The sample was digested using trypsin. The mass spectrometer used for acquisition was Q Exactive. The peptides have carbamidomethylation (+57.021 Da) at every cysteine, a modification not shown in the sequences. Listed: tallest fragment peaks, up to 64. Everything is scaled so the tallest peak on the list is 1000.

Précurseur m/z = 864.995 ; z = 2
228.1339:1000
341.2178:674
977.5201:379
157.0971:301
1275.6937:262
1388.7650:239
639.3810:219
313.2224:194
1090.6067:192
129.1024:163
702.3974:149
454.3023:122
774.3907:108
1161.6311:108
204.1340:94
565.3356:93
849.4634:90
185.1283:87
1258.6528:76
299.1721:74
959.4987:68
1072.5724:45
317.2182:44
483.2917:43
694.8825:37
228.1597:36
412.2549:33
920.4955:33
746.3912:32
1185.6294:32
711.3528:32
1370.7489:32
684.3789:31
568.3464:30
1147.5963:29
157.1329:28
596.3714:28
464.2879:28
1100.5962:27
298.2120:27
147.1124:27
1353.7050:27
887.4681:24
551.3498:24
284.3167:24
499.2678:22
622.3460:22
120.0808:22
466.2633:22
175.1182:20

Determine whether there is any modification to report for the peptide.
Yes, the peptide is modified: carbamylation on the N-terminus.

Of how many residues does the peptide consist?
Peptide length = 16 residues.

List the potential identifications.
[+43.0058]-IAILNALGAFHTFLGK (prob. 90%)

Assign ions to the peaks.
147.1124: y1, 204.1340: y2, 317.2182: y3, 464.2879: y4, 565.3356: y5, 702.3974: y6, 849.4634: y7, 920.4955: y8, 977.5201: y9, 1090.6067: y10, 1161.6311: y11, 1275.6937: y12, 1388.7650: y13, 694.8825: y13^2+, 157.0971: b1, 228.1339: b2, 341.2178: b3, 454.3023: b4, 568.3464: b5, 639.3810: b6, 684.3789: y6-H2O, 959.4987: y9-H2O, 1258.6528: y12-NH3, 1370.7489: y13-H2O, 622.3460: b6-NH3, 129.1024: a1, 313.2224: a3, 157.1329: internal-AI-CO, 185.1283: internal-AI, 298.2120: internal-AIL, 299.1721: internal-LNA, 412.2549: internal-AILN, 499.2678: internal-HTFL, 120.0808: F immonium